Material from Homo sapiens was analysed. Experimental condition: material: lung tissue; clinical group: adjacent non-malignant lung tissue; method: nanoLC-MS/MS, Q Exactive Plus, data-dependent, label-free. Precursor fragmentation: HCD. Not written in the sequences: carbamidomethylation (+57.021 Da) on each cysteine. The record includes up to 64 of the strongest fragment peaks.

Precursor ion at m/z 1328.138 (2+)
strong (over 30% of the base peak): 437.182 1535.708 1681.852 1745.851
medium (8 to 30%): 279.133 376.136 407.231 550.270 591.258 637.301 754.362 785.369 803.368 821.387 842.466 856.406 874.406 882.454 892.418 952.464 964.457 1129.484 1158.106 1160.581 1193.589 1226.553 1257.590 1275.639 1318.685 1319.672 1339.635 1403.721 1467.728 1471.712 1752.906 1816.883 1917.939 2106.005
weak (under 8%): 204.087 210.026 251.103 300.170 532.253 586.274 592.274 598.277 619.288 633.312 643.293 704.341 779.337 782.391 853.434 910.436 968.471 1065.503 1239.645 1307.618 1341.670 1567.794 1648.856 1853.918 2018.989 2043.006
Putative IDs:
1) SYWLSTTAPLPMM(ox)PVAEDEIKPY, strong, 95%
PTMs: oxidation on M13 | Molecular formula: C122H183N25O37S2 | Theoretical neutral mass: 2654.2648 Da | Matched intensity: 60% | Protein: Collagen alpha-2(IV) chain (COL4A2, P08572) | Observed mass: 2654.261 Da
Fragment assignments: b2 = 251.10, y2 = 279.13, int WL = 300.17, int PMM(ox) = 376.14, y3 = 407.23, b3 = 437.18, b4-H2O = 532.25, b4 = 550.27, int PLPMM(ox) = 586.27, b5-H2O = 619.29, b5 = 637.30, int PMM(ox)PVA = 643.29, b7-H2O = 821.39, b8-H2O = 892.42, b8 = 910.44, y8 = 964.46, y10 = 1160.58, y22-H2O 2+ = 1275.64, y11 = 1307.62, y13-CH4SO = 1471.71, y13 = 1535.71, y15-CH4SO = 1681.85, y15 = 1745.85, y16 = 1816.88, y17 = 1917.94, y18 = 2018.99, y19 = 2106.01